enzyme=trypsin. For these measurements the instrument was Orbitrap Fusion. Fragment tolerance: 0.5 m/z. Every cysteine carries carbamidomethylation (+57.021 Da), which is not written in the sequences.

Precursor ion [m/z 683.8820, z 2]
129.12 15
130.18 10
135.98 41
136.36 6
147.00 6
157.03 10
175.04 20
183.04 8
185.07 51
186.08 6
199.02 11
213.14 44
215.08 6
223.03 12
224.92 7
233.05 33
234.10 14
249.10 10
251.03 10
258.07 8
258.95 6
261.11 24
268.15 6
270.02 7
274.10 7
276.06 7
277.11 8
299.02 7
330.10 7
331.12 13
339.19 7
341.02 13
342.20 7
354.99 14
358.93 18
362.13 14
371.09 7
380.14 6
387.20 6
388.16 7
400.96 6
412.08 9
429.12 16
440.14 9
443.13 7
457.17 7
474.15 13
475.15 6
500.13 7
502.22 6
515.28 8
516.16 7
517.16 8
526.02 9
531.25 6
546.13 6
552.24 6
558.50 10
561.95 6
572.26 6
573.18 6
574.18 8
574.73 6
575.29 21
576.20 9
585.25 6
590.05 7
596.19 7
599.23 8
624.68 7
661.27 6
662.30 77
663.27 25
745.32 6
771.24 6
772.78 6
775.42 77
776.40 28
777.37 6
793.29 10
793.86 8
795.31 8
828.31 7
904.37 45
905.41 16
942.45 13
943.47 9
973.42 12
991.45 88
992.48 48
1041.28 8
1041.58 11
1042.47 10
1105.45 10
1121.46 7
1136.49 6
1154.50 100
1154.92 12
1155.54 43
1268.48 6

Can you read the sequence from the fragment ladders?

The precursor's neutral mass is 1365.749 Da, given m/z 683.8820 and charge 2+.

y series from the C-terminal end, starting value H2O + H+ (19.018):
y1 175.04: +156.02 = R
y2 274.10: +99.06 = V
y3 387.20: +113.10 = L/I
y4 474.15: +86.95 = S
y5 575.29: +101.14 = T
y6 662.30: +87.01 = S
y7 775.42: +113.12 = L/I
y8 904.37: +128.95 = E
y9 991.45: +87.08 = S
y10 1154.50: +163.05 = Y
Gap between the last y ion and the whole peptide (MH+): 212.26 = a gap that could be D + P, or L/I + V

Together the steps give <gap 212.26>YSELSTSLVR, with each open stretch written as its mass. I and L are not distinguished.

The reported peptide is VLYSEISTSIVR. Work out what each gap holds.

212.26: VL, 212.152 by calculation
Whole peptide: calculated 1365.750 Da, measured 1365.749.

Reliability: 0.99
Interpreted peaks: y1 175.04 | y2 274.10 | y3 387.20 | y4 474.15 | y5 575.29 | y6 662.30 | y7 775.42 | y7++ 388.16 | y8 904.37 | y9 991.45 | y10 1154.50 | b2 213.14 | y1-H2O 157.03 | y4-NH3 457.17 | y9-H2O 973.42 | y10-H2O 1136.49 | b5-H2O 574.18 | a2 185.07 | imm(Y) 135.98 | y5 13C 576.20 | y6 13C 663.27 | y7 13C 776.40 | y8 13C 905.41 | y9 13C 992.48